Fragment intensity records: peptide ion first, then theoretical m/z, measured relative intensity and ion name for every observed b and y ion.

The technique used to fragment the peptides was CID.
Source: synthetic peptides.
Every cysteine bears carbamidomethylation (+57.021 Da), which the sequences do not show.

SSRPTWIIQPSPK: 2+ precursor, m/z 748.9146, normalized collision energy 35
244.166 20 y2
331.172 14 b3
331.198 14 y3
335.200 1 y6++
358.180 1 b6++
414.722 3 b7++
428.225 28 b4
428.250 28 y4
471.264 3 b8++
484.782 1 y8++
529.273 4 b5
535.293 4 b9++
535.306 4 y9++
556.309 6 y5
583.819 5 b10++
583.832 5 y10++
627.336 3 b11++
661.883 6 y11++
669.393 14 y6
675.862 4 b12++
705.399 19 y12++
715.352 10 b6
782.477 7 y7
828.436 20 b7
941.520 39 b8
968.556 4 y8
1069.579 100 b9
1069.604 100 y9
1166.632 21 b10
1166.657 21 y10
1253.664 40 b11
1322.758 2 y11
1350.716 11 b12

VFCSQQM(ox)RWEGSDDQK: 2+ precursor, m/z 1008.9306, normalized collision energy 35
390.198 14 y3
407.175 2 b3
494.207 1 b4
505.225 4 y4
527.234 2 b8++
592.257 2 y5
620.273 1 b9++
622.265 2 b5
634.272 4 y10++
649.279 31 y6
698.302 4 y11++
713.306 3 b11++
750.324 5 b6
756.822 5 b12++
762.331 3 y12++
778.321 5 y7
805.847 5 y13++
814.335 1 b13++
871.849 5 b14++
885.862 10 y14++
935.878 11 b15++
959.396 3 y15++
964.401 63 y8
1053.460 6 b8
1120.502 6 y9
1239.540 15 b9
1267.537 1 y10
1368.582 45 b10
1395.596 2 y11
1425.604 6 b11
1512.636 5 b12
1610.686 4 y13
1627.663 29 b13
1742.690 100 b14
1770.717 1 y14
1870.748 4 b15

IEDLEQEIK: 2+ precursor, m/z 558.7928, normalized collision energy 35
243.134 27 b2
259.153 1 y4++
260.197 4 y2
323.674 1 y5++
358.161 11 b3
380.216 1 y6++
389.239 4 y3
437.729 1 y7++
471.245 5 b4
502.251 2 y8++
517.298 10 y4
600.288 5 b5
646.341 18 y5
728.346 3 b6
759.425 12 y6
857.389 7 b7
874.452 100 y7
970.473 11 b8
1003.494 11 y8

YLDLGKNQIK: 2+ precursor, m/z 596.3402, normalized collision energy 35
260.197 6 y2
277.155 21 b2
315.700 1 y5++
344.211 4 y6++
388.255 3 y3
392.182 67 b3
400.753 22 y7++
458.267 88 y8++
466.745 6 b8++
502.298 28 y4
505.266 7 b4
514.809 40 y9++
523.287 2 b9++
562.287 7 b5
630.393 12 y5
687.415 90 y6
690.382 6 b6
800.499 58 y7
804.425 5 b7
915.526 100 y8
932.484 19 b8
1028.610 6 y9
1045.568 30 b9